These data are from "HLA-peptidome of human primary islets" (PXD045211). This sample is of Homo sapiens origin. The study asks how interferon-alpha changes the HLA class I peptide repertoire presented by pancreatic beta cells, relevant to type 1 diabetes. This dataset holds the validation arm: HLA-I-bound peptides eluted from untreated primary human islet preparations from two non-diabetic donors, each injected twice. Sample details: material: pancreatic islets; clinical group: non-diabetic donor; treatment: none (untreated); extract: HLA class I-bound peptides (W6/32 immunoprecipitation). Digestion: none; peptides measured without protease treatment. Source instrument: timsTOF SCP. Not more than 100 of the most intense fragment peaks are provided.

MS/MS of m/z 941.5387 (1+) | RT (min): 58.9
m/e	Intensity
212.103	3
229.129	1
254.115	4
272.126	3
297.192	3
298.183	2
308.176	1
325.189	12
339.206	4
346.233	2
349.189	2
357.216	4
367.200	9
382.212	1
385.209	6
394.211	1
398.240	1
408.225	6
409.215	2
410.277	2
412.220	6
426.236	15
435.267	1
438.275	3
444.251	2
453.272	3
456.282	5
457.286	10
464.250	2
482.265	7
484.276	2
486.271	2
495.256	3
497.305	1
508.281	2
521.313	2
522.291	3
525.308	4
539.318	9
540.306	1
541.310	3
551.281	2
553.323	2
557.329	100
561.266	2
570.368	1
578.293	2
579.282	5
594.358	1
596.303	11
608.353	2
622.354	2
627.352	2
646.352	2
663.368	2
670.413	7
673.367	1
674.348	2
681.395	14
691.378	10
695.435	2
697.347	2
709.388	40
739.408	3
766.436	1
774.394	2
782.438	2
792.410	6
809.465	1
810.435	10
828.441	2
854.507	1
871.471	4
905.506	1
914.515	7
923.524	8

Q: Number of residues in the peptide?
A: 9 residues in total.

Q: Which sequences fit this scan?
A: SPSLPNITL (high)

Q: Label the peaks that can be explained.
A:
212.103  PN internal
272.126  b3
325.189  LPN internal
346.233  y3
357.216  a4
367.200  b4-H2O
385.209  b4
412.220  SLPN internal
426.236  PNIT internal
438.275  LPNI internal
464.250  b5-H2O
482.265  b5
539.318  y5-H2O
540.306  y5-NH3
557.329  y5
578.293  b6-H2O
579.282  b6-NH3
596.303  b6
622.354  PSLPNI internal
670.413  y6
681.395  a7
691.378  b7-H2O
709.388  b7
782.438  a8
810.435  b8
923.524  precursor-H2O

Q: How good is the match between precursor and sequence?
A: The calculated m/z equals 941.5302; accordingly, the error equals +9.0 ppm.

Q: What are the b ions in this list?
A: b3, b4, b5, b6, b7 and b8.

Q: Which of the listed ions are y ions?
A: y3, y5 and y6.